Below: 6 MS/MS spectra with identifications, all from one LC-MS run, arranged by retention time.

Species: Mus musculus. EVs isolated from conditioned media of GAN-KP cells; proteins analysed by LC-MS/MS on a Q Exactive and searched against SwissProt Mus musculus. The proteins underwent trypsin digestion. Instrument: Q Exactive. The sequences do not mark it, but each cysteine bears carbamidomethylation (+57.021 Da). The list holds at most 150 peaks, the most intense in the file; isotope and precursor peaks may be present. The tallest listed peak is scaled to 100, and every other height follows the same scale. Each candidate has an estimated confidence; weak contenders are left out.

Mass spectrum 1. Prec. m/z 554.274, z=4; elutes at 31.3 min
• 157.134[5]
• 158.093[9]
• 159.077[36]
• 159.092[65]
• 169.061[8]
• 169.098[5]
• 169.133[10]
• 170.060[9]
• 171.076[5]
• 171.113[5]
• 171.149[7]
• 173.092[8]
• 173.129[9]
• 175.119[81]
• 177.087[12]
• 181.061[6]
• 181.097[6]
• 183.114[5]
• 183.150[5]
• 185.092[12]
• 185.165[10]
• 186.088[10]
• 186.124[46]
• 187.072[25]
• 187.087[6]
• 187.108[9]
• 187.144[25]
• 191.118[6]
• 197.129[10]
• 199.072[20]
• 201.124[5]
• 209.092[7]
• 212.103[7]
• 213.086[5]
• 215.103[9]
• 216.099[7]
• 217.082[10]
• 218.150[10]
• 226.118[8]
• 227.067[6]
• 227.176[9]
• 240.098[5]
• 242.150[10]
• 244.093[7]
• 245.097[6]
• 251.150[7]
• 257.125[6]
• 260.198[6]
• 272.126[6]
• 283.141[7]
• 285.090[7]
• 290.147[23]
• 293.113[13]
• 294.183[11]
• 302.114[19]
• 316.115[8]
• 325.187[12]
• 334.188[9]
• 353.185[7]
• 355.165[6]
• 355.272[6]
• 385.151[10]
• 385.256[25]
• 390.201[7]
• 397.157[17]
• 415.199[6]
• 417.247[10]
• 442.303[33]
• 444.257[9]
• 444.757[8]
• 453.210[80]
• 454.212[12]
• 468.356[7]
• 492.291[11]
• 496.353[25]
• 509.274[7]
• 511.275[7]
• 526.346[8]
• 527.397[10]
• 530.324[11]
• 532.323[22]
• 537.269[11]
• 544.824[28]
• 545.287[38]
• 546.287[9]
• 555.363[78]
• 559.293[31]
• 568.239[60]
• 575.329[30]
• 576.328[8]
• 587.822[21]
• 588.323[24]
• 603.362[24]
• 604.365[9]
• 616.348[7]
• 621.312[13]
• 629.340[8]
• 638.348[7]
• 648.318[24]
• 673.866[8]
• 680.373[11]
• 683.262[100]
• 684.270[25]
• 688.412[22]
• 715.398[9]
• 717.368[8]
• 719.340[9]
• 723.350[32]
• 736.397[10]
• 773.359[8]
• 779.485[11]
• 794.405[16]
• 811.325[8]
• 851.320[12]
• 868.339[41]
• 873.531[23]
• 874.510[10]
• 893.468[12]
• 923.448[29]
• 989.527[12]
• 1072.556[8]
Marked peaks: 175.119 y1 +R, 290.147 y2 +D, 453.210 y3 +Y, 568.239 y4 +D, 683.262 y5 +D, 811.325 y6 +Q, 868.339 y7 +G, 186.124 b2 +GK, 873.531 b8, 587.822 b10^2+ +WD, 638.348 b11^2+ +T, 673.866 b12^2+ +A, 511.275 b14^3+ +GQ, 158.093 y1-NH3, 397.157 y6-H2O^2+, 851.320 y7-NH3, 169.098 b2-NH3, 183.114 b4-NH3^2+, 251.150 b5-H2O^2+, 629.340 b11-H2O^2+, 257.125 internal-AGQ, 334.188 internal-PVH, 415.199 internal-IWD, 492.291 internal-HLQI, 575.329 internal-PVHLQ, 688.412 internal-PVHLQI, 159.092 immonium W, 454.212 y3 13C, 576.328 internal-PVHLQ 13C, 588.323 b10^2+ 13C, 684.270 y5 13C
Candidate: GKPVHLQIWDTAGQDDYDR
Probability: 99%

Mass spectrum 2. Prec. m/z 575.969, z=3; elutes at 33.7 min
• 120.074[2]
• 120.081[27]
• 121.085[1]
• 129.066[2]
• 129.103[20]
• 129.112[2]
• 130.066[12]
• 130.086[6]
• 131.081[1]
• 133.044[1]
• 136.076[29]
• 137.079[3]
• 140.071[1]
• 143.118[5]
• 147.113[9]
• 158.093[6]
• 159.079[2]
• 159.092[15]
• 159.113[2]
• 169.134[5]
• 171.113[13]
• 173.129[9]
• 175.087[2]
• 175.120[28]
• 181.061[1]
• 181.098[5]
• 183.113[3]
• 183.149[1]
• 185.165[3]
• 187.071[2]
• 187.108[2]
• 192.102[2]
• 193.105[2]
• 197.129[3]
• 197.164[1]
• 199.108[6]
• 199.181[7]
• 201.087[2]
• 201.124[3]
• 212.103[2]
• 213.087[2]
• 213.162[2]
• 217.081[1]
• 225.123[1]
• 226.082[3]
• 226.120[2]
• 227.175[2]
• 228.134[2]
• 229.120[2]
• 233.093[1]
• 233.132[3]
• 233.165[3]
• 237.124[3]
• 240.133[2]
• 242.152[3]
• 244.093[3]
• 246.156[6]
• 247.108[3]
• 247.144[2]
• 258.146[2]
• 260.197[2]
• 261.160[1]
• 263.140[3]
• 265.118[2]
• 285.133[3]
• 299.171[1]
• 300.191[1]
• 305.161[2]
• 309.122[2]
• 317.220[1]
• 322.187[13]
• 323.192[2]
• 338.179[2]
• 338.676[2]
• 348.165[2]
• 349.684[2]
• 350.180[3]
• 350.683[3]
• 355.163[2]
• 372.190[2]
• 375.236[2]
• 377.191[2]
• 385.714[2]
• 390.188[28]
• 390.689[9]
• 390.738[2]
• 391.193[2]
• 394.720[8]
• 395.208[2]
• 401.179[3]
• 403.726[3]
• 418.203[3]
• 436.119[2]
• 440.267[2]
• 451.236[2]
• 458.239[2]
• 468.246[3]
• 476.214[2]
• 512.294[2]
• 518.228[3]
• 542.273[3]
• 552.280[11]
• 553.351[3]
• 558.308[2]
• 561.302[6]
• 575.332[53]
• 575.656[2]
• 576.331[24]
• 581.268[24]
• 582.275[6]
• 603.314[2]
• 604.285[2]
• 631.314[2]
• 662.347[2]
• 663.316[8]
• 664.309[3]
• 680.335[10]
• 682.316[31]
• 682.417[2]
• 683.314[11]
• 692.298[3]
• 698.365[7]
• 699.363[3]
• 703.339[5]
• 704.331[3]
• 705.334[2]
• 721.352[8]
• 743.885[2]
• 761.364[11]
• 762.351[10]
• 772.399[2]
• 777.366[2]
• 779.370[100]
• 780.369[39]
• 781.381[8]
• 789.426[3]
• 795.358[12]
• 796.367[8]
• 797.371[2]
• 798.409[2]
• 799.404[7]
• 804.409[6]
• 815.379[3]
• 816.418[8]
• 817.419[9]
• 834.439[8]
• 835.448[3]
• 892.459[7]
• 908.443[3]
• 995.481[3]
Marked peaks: 175.120 y1 +R, 418.203 y3 +NE, 581.268 y4 +Y, 682.316 y5 +T, 779.370 y6 +P, 390.188 y6^2+, 892.459 y7 +L, 799.404 y13^2+, 244.093 b2 +QD, 372.190 b3 +K, 721.352 b6 +YSV, 834.439 b7 +L, 158.093 y1-NH3, 401.179 y3-NH3, 664.309 y5-H2O, 761.364 y6-H2O, 762.351 y6-NH3, 226.082 b2-H2O, 355.163 b3-NH3, 518.228 b4-NH3, 703.339 b6-H2O, 704.331 b6-NH3, 816.418 b7-H2O, 817.419 b7-NH3, 159.113 internal-SV-CO, 171.113 internal-PT-CO, 181.098 internal-PT-H2O, 185.165 internal-VL-CO, 187.108 internal-SV, 199.108 internal-PT, 199.181 internal-LL-CO, 213.162 internal-VL, 227.175 internal-LL, 237.124 internal-TY-CO, 247.108 internal-TY-H2O, 265.118 internal-TY, 300.191 internal-SVL, 476.214 internal-PTYN, 129.112 immonium R, 136.076 immonium Y, 137.079 immonium Y 13C, 390.689 y6^2+ 13C, 391.193 y6^2+ 13C2, 582.275 y4 13C, 683.314 y5 13C, 705.334 b6-NH3 13C, 780.369 y6 13C, 835.448 b7 13C
Candidate: QDKYSVLLPTYNER
Probability: 99%

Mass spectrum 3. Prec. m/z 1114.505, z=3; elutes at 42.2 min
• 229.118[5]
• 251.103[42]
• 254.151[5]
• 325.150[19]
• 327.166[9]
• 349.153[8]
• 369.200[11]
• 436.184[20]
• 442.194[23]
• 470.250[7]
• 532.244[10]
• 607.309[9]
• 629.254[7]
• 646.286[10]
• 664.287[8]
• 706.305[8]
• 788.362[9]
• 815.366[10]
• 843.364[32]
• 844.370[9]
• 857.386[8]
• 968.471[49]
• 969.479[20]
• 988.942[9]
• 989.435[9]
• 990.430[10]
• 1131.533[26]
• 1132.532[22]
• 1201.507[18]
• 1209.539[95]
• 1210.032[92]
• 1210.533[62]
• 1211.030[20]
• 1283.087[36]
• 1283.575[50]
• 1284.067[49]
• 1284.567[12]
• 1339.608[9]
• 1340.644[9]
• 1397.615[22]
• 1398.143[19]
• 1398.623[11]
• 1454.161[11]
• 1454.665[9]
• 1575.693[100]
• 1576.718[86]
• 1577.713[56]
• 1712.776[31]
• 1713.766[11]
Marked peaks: 369.200 y3 +HGR, 470.250 y4 +T, 607.309 y5 +H, 968.471 y8 +PTY, 1131.533 y9 +Y, 1575.693 y13, 788.362 y13^2+, 1712.776 y14 +H, 988.942 y16^2+ +TY, 1209.539 y20^2+, 1283.087 y21^2+ +F, 1339.608 y22^2+ +I, 251.103 b2 +SY, 436.184 b4 +GQ, 664.287 b6 +LD, 532.244 b5-NH3, 646.286 b6-H2O, 229.118 internal-LD, 327.166 internal-PTQ, 349.153 internal-YGQ, 442.194 internal-PTQD, 706.305 internal-PTQDTY, 969.479 y8 13C, 1132.532 y9 13C, 1210.032 y20^2+ 13C, 1210.533 y20^2+ 13C2, 1211.030 y20^2+ 13C3, 1713.766 y14 13C
Candidate: SYGQLDIFPTQDTYHPMSEYPTYHTHGR
Probability: 90%

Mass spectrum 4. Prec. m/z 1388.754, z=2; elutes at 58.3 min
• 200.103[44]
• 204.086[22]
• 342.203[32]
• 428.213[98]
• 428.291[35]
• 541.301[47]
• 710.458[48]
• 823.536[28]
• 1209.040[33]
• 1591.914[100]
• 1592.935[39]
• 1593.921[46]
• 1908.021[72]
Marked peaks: 428.291 y4, 710.458 y7 +GPK, 823.536 y8 +L, 1591.914 y15, 200.103 b2 +AQ, 428.213 b4 +VE, 541.301 b5 +I, 342.203 internal-VEI
Candidate: AQVEIITDGEEPAEMIQVLGPKPALK
Probability: 90%

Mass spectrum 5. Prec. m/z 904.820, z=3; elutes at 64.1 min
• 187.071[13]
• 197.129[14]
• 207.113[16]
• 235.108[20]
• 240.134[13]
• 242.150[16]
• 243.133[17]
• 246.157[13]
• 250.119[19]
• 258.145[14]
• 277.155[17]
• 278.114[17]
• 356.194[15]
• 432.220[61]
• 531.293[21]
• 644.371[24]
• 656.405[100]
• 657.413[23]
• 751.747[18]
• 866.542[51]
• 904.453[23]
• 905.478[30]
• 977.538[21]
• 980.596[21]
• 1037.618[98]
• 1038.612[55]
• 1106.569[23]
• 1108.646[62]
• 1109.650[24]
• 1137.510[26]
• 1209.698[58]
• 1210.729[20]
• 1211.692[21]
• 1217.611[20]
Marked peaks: 246.157 y2 +AR, 656.405 y6, 866.542 y8 +PI, 980.596 y10 +GG, 1037.618 y11 +G, 1108.646 y12 +A, 1209.698 y13 +T, 278.114 b2 +NY, 250.119 a2, 240.134 internal-SLG-H2O, 242.150 internal-LQ, 258.145 internal-SLG, 356.194 internal-LQN, 657.413 y6 13C, 1038.612 y11 13C, 1109.650 y12 13C
Candidate: NYTQEASLGALQNLTAGGGPIPTLVAR
Probability: 90%

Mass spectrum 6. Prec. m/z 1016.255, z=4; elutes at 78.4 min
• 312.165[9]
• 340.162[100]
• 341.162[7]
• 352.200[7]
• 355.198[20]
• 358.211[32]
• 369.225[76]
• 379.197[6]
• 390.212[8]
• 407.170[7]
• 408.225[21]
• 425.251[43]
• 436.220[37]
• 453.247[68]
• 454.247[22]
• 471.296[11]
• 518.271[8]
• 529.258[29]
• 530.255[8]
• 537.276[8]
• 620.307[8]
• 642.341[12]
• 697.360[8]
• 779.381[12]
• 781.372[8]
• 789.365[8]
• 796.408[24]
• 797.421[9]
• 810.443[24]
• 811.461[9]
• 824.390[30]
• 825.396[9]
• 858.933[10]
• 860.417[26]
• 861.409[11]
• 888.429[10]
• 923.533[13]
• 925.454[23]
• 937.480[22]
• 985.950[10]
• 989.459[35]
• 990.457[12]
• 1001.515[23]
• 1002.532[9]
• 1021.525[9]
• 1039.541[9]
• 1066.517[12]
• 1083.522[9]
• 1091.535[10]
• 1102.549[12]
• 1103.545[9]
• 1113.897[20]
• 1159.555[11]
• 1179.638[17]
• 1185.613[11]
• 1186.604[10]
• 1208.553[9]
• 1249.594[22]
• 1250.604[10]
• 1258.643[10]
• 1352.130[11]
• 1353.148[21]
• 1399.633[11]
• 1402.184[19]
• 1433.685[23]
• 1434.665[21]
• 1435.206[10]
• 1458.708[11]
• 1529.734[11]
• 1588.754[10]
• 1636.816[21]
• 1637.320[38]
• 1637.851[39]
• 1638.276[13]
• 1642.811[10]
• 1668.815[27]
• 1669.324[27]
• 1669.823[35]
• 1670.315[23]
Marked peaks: 369.225 y3 +PPR, 529.258 y4 +C, 642.341 y5 +L, 789.365 y6 +M[Oxidation], 860.417 y7 +A, 989.459 y8 +E, 1102.549 y9 +L, 1249.594 y10 +F, 1352.130 y23^2+, 1433.685 y24^2+ +Y, 1668.815 y28^2+, 352.200 y3-NH3, 925.454 y8-CH4SO, 1185.613 y10-CH4SO, 1636.816 y28-CH4SO^2+, 1179.638 b11-NH3, 1091.535 b20-H2O^2+, 340.162 internal-PGGQ, 358.211 internal-LPF, 453.247 internal-PGGQL, 471.296 internal-LPFL, 341.162 internal-PGGQ 13C, 454.247 internal-PGGQL 13C, 990.457 y8 13C, 1103.545 y9 13C, 1250.604 y10 13C, 1637.320 y28-CH4SO^2+ 13C, 1669.324 y28^2+ 13C, 1669.823 y28^2+ 13C2, 1670.315 y28^2+ 13C3
Candidate: LCPGGQLPFLLYGTEVHTDTNKIEEFLEAM[Oxidation]LCPPR
Probability: 90%